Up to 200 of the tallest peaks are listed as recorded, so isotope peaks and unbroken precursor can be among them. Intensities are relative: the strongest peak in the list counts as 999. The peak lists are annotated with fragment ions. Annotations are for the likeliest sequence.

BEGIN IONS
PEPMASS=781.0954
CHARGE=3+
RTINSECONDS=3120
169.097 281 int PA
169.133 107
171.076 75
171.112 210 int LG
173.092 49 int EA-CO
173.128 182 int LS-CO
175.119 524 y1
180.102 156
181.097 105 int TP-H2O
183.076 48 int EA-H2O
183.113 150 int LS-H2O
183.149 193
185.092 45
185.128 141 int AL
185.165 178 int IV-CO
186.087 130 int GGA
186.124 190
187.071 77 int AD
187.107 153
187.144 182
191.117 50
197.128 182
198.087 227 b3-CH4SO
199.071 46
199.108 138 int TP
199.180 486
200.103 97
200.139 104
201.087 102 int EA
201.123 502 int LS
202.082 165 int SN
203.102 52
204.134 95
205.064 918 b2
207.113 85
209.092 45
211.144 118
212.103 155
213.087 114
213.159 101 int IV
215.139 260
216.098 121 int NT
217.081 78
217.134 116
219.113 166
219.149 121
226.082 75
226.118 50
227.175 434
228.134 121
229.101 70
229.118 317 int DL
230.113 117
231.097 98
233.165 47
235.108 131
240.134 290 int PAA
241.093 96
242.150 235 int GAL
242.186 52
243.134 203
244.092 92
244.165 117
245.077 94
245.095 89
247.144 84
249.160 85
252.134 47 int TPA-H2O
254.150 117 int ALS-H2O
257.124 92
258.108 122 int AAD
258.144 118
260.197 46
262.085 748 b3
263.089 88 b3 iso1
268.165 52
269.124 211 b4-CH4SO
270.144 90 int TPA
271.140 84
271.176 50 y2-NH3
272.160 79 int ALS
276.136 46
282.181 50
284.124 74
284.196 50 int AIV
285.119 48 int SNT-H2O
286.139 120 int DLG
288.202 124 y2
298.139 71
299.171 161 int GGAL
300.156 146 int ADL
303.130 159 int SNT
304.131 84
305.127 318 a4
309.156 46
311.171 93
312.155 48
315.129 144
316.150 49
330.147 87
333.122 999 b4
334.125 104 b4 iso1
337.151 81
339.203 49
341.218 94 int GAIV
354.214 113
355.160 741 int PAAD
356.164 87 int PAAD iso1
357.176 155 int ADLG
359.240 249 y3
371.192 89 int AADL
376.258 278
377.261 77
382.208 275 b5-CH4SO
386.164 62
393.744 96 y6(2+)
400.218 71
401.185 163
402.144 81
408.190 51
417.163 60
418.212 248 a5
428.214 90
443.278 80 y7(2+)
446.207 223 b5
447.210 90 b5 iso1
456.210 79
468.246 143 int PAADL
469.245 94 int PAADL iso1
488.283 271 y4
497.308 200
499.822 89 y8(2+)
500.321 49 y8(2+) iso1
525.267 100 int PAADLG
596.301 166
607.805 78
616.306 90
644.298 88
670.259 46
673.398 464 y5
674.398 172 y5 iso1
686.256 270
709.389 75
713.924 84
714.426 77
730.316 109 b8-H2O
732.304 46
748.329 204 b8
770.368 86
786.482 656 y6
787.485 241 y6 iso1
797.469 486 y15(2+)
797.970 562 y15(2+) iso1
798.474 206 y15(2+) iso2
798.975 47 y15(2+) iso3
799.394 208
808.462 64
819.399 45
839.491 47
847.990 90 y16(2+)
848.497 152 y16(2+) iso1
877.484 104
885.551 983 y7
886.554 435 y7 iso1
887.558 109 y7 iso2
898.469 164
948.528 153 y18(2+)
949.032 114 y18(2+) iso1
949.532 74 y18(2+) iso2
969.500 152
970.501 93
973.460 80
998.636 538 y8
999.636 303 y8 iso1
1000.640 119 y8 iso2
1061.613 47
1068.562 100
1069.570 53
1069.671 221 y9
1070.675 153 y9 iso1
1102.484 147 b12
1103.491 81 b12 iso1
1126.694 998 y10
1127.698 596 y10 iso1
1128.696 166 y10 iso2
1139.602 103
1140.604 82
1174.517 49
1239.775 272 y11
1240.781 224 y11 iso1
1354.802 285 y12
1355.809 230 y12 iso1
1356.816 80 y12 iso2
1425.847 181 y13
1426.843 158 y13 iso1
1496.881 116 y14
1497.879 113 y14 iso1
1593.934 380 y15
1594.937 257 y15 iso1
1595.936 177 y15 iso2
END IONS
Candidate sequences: {"M(+15.99)GGALSNTPAADLGAIVIK(+57.02)EALR": "90%"}
Mods: oxidation on M1 and carbamidomethylation on K19
Molecular formula: C100H173N29O33S
Precursor mass error: +7.4 ppm
Share of listed intensity explained: 68%
Bonds covered: 20 of 22
Neutral mass: 2340.264 Da

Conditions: The analysed material came from Roseburia intestinalis L1-82. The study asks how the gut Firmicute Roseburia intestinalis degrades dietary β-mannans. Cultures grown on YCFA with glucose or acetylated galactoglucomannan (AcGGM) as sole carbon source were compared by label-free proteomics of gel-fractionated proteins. Recorded for this sample: strain: L1-82; genome: PRJNA30005; medium: YCFA with 0.5% glucose; time: mid-exponential phase. Enzyme used for proteolysis: trypsin. MS instrument: Q Exactive | fragmentation: HCD.